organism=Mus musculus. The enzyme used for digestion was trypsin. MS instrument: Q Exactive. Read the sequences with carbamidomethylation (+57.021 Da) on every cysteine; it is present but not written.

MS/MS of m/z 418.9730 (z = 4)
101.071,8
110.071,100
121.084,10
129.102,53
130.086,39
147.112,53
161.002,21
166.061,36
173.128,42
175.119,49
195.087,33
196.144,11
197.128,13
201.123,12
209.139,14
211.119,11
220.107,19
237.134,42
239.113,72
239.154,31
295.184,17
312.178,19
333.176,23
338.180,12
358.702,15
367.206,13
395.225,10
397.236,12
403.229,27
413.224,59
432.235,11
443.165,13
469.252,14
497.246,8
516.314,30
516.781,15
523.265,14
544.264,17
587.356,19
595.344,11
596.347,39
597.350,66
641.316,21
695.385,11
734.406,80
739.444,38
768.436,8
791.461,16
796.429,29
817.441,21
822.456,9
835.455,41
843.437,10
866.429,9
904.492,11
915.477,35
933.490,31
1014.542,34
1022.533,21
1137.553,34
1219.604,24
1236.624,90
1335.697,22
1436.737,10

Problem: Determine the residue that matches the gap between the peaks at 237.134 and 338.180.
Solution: Gap of 101.046 observed, consistent with residue mass 101.048 for threonine (T).

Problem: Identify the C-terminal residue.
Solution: R (arginine).

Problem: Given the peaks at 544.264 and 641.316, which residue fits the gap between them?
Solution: Measured gap 97.052 versus residue mass 97.053: a match to proline (P).

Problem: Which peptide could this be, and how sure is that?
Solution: VHTVVDRPQPMTHR
Reliability: high, 99%

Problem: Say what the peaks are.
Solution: immonium H 110.071; y10+ 1236.624; y3+ 413.224; y1+ 175.119; b2+ 237.134; b9-H2O+ 1014.542; y9+ 1137.553; y10-NH3+ 1219.604; y11+ 1335.697; y5+ 641.316; y8+ 1022.533; y2+ 312.178; y4+ 544.264; b9++ 516.781; a2+ 209.139; b3+ 338.180; b8+ 904.492; y12+ 1436.737; y7+ 866.429; int(DRPQ) 497.246; immonium Q 101.071

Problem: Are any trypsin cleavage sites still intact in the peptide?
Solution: Missed cleavages: none.

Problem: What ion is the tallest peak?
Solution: m/z 110.071 is due to immonium H, that is, the immonium ion of histidine.